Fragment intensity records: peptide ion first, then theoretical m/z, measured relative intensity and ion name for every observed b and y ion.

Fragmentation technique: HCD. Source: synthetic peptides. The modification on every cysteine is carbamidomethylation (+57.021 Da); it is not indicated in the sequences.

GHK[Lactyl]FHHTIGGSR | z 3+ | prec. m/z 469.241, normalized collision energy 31
<pre>
175.1190  754 (y1)
195.0876  999 (b2)
262.1510  28 (y2)
295.6665  7 (y6^2)
319.1725  64 (y3)
340.1692  36 (b5^2)
364.1959  326 (y7^2)
376.1939  568 (y4)
395.2037  406 (b3)
408.6986  125 (b6^2)
432.7254  265 (y8^2)
459.2225  100 (b7^2)
489.2780  412 (y5)
506.2596  112 (y9^2)
542.2722  86 (b4)
590.3256  620 (y6)
606.3176  529 (y10^2)
679.3311  166 (b5)
727.3846  211 (y7)
816.3900  7 (b6)
864.4435  120 (y8)
1011.5119  6 (y9)
</pre>

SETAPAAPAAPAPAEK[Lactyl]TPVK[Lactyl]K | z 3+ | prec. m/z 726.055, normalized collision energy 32
<pre>
147.1128  316 (y1)
217.0819  352 (b2)
318.1296  180 (b3)
347.2289  211 (y2)
389.1667  147 (b4)
446.2973  9 (y3)
543.3501  436 (y4)
557.2566  53 (b6)
571.3268  999 (y9^2)
606.8453  89 (y10^2)
628.2937  251 (b7)
644.3978  274 (y5)
655.3718  112 (y11^2)
690.8903  91 (y12^2)
725.3464  180 (b8)
766.8832  14 (b16^2)
774.9352  291 (y14^2)
796.3835  81 (b9)
810.4538  23 (y15^2)
844.5139  88 (y6)
894.4987  44 (y17^2)
973.5565  190 (y7)
1035.5105  74 (b12)
1044.5935  130 (y8)
1141.6464  562 (y9)
1203.6005  7 (b14)
1212.6835  36 (y10)
1309.7362  454 (y11)
1548.8632  14 (y14)
1633.8068  30 (b17)
</pre>

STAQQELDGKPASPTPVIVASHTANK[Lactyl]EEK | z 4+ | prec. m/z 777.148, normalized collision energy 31
<pre>
147.1128  108 (y1)
189.0870  573 (b2)
203.1026  126 (y3^2)
260.1241  108 (b3)
276.1554  146 (y2)
360.1821  42 (y5^2)
388.1827  154 (b4)
514.7540  88 (y8^2)
516.2413  86 (b5)
532.2860  126 (y14^3)
558.2700  82 (y9^2)
578.2856  34 (b11^2)
593.7886  40 (y10^2)
605.3141  35 (y4)
627.3302  18 (y17^3)
643.3228  73 (y11^2)
645.2839  71 (b6)
657.3203  12 (b13^2)
683.3601  230 (y19^3)
699.8648  117 (y12^2)
719.3570  49 (y5)
739.0500  57 (b22^3)
745.0656  53 (y21^3)
749.3990  25 (y13^2)
758.3679  25 (b7)
772.7325  29 (b23^3)
783.4079  115 (y22^3)
790.3941  134 (y6)
797.9254  520 (y14^2)
821.1026  73 (y23^3)
848.4492  65 (y15^2)
864.1168  167 (y24^3)
873.3948  42 (b8)
891.4418  222 (y7)
896.9756  272 (y16^2)
901.1312  276 (b26^3)
906.8030  78 (y25^3)
930.4163  10 (b9)
940.4916  209 (y17^2)
944.1454  313 (b27^3)
949.4892  102 (y26^3)
973.1682  245 (y27^3)
976.0102  90 (y18^2)
1006.8508  19 (y28^3)
1024.5366  999 (y19^2)
1028.5007  185 (y8)
1058.5112  19 (b10)
1088.5841  20 (y20^2)
1108.0713  9 (b22^2)
1115.5327  169 (y9)
1117.0947  44 (y21^2)
1158.5951  35 (b23^2)
1174.6083  18 (y22^2)
1186.5698  187 (y10)
1285.6383  173 (y11)
1295.6716  8 (y24^2)
1313.6332  5 (b13)
1398.7223  79 (y12)
1423.7301  3 (y26^2)
1594.8435  94 (y14)
1792.9440  17 (y16)
</pre>